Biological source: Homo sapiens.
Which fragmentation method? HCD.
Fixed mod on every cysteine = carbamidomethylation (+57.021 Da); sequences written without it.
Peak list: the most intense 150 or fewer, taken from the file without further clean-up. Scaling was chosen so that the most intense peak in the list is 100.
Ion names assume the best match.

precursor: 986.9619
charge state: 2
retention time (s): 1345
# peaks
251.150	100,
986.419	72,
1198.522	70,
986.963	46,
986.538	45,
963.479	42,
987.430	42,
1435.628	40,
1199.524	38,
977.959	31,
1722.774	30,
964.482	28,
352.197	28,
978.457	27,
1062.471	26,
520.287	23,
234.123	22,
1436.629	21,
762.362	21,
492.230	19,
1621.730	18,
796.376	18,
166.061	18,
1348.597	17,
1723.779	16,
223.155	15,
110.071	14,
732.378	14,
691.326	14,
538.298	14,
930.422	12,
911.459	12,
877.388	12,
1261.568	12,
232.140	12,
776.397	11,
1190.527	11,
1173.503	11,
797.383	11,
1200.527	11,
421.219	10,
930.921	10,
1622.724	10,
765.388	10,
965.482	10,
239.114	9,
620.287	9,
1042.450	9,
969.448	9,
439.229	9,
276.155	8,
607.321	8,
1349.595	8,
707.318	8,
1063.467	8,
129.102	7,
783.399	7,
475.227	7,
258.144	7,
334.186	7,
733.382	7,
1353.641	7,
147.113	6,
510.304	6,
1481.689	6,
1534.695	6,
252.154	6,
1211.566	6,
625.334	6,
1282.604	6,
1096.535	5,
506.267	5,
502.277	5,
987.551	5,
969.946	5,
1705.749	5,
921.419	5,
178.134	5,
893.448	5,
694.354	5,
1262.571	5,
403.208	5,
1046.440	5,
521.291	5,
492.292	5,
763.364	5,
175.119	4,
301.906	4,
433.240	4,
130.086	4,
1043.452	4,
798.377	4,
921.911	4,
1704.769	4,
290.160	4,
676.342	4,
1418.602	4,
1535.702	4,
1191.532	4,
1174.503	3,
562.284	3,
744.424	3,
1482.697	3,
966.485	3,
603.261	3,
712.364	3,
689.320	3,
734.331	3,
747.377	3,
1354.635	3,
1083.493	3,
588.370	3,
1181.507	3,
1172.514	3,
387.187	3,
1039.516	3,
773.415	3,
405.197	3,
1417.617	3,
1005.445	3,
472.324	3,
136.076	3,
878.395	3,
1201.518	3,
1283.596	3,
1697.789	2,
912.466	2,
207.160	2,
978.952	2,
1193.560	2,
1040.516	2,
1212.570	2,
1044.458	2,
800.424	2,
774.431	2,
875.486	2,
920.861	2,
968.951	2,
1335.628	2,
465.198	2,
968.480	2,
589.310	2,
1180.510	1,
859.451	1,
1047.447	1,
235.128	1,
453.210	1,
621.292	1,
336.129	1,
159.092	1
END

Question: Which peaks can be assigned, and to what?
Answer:
y1	147.113
y2	276.155
y3	405.197
y4	492.230
y5	620.287
y6	691.326
y7	762.362
y8	877.388
y9	1005.445
y10	1062.471
y11	1190.527
y12	1261.568
y13	1348.597
y14	1435.628
y15	1534.695
y16	1621.730
y17	1722.774
y18++	930.422
b2	251.150
b3	352.197
b4	439.229
b5	538.298
b6	625.334
b7	712.364
b8	783.399
b9	911.459
b10	968.480
b11	1096.535
b12	1211.566
b13	1282.604
b14	1353.641
b15	1481.689
y1-H2O	129.102
y1-NH3	130.086
y2-H2O	258.144
y3-H2O	387.187
y5-NH3	603.261
y11-H2O	1172.514
y11-NH3	1173.503
y14-H2O	1417.617
y14-NH3	1418.602
y17-H2O	1704.769
y17-NH3	1705.749
y18-H2O++	921.419
b3-H2O	334.186
b4-H2O	421.219
b5-H2O	520.287
b6-H2O	607.321
b7-H2O	694.354
b8-H2O	765.388
b9-H2O	893.448
b12-H2O	1193.560
b14-H2O	1335.628
a2	223.155
a5	510.304
prec-H2O++	977.959
prec++	986.963
int(HT)	239.114
imm. H	110.071
b2 M+1	252.154
b5-H2O M+1	521.291
y5 M+1	621.292
y7 M+1	763.364
y8 M+1	878.395
b9 M+1	912.466
y18++ M+1	930.921
prec-H2O++ M+1	978.457
prec-H2O++ M+2	978.952
y10 M+1	1063.467
y11-NH3 M+1	1174.503
y11 M+1	1191.532
b12 M+1	1212.570
y12 M+1	1262.571
y13 M+1	1349.595
b14 M+1	1354.635
y14 M+1	1436.629
b15 M+1	1482.697
y15 M+1	1535.702
y16 M+1	1622.724
y17 M+1	1723.779

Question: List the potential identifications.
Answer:
1. LHTSVSSAQGQDAAQSEEK: 99%